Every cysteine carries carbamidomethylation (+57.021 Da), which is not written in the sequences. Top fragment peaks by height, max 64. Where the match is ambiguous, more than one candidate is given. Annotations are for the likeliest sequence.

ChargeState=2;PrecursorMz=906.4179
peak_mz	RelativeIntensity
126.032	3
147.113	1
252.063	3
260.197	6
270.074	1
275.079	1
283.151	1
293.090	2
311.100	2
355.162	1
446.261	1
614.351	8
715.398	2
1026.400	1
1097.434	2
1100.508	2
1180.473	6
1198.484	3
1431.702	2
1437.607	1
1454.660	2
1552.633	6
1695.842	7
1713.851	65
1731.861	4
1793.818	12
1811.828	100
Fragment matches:
147.113,y1
260.197,y2
446.261,y4
614.351,y6
715.398,y7
1431.702,y14
1026.400,b9
1097.434,b10
1198.484,b11
1437.607,b14
1552.633,b15
283.151,b3-H3PO4
1100.508,b11-H3PO4
1180.473,b11-H2O
1454.660,b15-H3PO4
1811.828,p
What it could be:
1) RGS(+79.97)SSQSQQATPAADLK | 80%
2) RGSSSQS(+79.97)QQATPAADLK | 5%
3) RGSSS(+79.97)QSQQATPAADLK | 5%
4) RGSS(+79.97)SQSQQATPAADLK | 5%
Protein's organism: Exaiptasia diaphana
Neutral mass: 1810.821 Da

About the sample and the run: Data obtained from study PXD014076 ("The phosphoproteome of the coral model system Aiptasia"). The sample was prepared from Exaiptasia diaphana. Proteins were proteolysed with trypsin. The software merged each recognised isotope cluster into one peak at charge 1.